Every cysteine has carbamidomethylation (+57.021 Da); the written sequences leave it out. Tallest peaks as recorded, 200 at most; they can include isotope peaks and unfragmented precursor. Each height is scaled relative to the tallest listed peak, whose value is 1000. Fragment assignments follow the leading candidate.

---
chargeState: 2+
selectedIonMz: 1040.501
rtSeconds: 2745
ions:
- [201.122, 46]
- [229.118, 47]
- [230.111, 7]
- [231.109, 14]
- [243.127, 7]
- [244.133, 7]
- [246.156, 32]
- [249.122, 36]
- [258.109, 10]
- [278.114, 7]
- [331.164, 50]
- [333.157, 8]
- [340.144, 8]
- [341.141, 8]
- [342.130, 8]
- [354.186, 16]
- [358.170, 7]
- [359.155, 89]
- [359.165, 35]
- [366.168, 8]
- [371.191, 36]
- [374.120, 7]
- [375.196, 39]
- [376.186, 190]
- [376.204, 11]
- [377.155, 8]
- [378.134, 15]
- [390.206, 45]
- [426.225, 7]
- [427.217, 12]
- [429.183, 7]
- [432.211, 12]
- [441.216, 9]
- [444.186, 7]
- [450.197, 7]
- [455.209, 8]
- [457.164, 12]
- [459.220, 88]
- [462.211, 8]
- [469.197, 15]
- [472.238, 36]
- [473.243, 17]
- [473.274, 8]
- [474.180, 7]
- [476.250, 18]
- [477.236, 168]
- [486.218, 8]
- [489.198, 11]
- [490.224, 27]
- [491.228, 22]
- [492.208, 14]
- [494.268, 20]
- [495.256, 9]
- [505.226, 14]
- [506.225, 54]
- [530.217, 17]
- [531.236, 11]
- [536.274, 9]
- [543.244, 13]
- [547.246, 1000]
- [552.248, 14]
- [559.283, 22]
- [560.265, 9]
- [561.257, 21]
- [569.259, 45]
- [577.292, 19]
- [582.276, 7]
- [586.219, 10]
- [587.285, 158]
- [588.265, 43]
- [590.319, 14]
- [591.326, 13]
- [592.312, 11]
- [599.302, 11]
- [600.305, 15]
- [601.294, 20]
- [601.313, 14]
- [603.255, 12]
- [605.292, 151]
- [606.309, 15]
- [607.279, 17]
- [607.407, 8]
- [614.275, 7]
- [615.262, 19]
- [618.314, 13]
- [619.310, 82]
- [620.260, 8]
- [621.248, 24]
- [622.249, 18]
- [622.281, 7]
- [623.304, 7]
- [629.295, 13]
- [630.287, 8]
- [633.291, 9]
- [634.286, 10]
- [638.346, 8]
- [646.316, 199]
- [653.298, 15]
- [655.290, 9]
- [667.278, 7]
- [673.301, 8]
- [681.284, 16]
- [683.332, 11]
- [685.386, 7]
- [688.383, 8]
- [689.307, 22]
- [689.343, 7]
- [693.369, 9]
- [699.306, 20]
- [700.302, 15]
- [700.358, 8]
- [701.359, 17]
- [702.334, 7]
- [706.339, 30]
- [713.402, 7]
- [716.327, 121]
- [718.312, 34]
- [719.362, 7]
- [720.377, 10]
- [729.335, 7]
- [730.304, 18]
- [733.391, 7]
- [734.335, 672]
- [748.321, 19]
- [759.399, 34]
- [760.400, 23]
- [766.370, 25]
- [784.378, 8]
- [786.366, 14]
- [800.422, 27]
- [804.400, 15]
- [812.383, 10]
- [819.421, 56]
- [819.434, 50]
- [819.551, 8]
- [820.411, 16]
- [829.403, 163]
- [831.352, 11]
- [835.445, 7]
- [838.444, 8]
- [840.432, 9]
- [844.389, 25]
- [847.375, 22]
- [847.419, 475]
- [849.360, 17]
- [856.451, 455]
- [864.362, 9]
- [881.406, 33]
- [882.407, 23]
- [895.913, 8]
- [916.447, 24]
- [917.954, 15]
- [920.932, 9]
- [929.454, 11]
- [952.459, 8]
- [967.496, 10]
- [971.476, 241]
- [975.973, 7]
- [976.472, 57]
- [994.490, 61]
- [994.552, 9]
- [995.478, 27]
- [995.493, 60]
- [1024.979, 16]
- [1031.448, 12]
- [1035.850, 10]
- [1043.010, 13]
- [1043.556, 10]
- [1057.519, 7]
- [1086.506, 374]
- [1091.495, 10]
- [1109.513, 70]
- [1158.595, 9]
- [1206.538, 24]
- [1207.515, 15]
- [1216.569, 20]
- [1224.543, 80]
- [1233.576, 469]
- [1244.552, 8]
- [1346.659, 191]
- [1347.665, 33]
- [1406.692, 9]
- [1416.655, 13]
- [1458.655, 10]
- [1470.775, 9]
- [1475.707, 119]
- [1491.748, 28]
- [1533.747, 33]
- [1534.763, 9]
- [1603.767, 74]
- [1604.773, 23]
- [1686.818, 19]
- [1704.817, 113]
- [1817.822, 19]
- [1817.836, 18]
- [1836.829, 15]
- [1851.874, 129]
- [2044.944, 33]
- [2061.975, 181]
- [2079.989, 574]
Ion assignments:
201.122 a2
229.118 b2
246.156 y2
249.122 int(FT)
258.109 int(QE)
359.155 int(TQE)
371.191 int(QEI)
375.196 y3
376.186 b3
459.220 b4-H2O
472.238 int(TQEI)
473.243 int(TQEI) isotope
477.236 b4
490.224 y4
505.226 int(EIFD)
506.225 int(FTQE)
530.217 y5-NH3
547.246 y5
587.285 b5-H2O
588.265 b5-NH3
605.292 b5
629.295 y6-NH3
646.316 y6
706.339 a6
716.327 b6-H2O
734.335 b6
759.399 y7
760.400 y7 isotope
819.421 a7
829.403 b7-H2O
838.444 y8-H2O
844.389 y15-NH3(2+)
847.419 b7
856.451 y8
971.476 y9
976.472 b8-H2O
994.490 b8
995.493 b8 isotope
1086.506 y10
1091.495 b9-H2O
1109.513 b9
1206.538 b10-H2O
1207.515 b10-NH3
1224.543 b10
1233.576 y11
1346.659 y12
1347.665 y12 isotope
1475.707 y13
1533.747 b13
1534.763 b13 isotope
1603.767 y14
1604.773 y14 isotope
1704.817 y15
1817.822 b16-NH3
1851.874 y16
2079.989 precursor
Top candidate: DLFTQEIFDDPLVGDEAR
Match probability: 99%
Chemical formula: C92H138N22O33
Explained intensity: 77%
Bond coverage: 15 of 17
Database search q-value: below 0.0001
Protein's organism: Caulobacter vibrioides
Precursor neutral mass: 2078.987 Da
Stretches of unproven order: D1-L2, A17-R18

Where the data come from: The sample was taken from Caulobacter vibrioides NA1000. Recorded for this sample: strain: NA1000; material: whole cells. Cleavage enzyme: trypsin. Instrument for these spectra: timsTOF Pro.